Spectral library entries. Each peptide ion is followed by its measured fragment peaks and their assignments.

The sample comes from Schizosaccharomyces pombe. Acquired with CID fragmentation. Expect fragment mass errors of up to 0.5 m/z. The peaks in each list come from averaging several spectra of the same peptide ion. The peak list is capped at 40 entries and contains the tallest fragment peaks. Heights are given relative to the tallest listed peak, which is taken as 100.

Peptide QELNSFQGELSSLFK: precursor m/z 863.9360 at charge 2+
(468.30,5) [b(4)-NH3+]
(494.30,10) [y(4)+]
(537.30,5)
(555.40,10) [b(5)-NH3+]
(581.40,15) [y(5)+]
(678.70,5) [y(12)++]
(684.30,11)
(693.00,6)
(694.40,16) [y(6)+]
(695.40,5) [y(6)+ isotope]
(812.10,4)
(823.50,5) [y(7)+]
(828.60,8)
(829.30,10) [b(7)-H2O+]
(830.50,9)
(831.50,4)
(837.10,17)
(838.10,18)
(842.30,8)
(843.60,6)
(846.20,52)
(847.10,12)
(848.30,5)
(854.30,65)
(855.20,100) [p-H2O++]
(880.30,26) [y(8)+]
(881.50,8)
(990.70,6)
(991.60,7) [y(9)-NH3+]
(992.70,4) [y(9)-NH3+ isotope]
(1008.50,22) [y(9)+]
(1009.60,9) [y(9)+ isotope]
(1128.70,5)
(1129.60,9) [b(10)-NH3+]
(1155.40,12) [y(10)+]
(1156.60,8) [y(10)+ isotope]
(1242.80,16) [y(11)+]
(1243.60,8)
(1356.60,8) [y(12)+]
(1469.70,9) [y(13)+]
How sure: very strong, 99%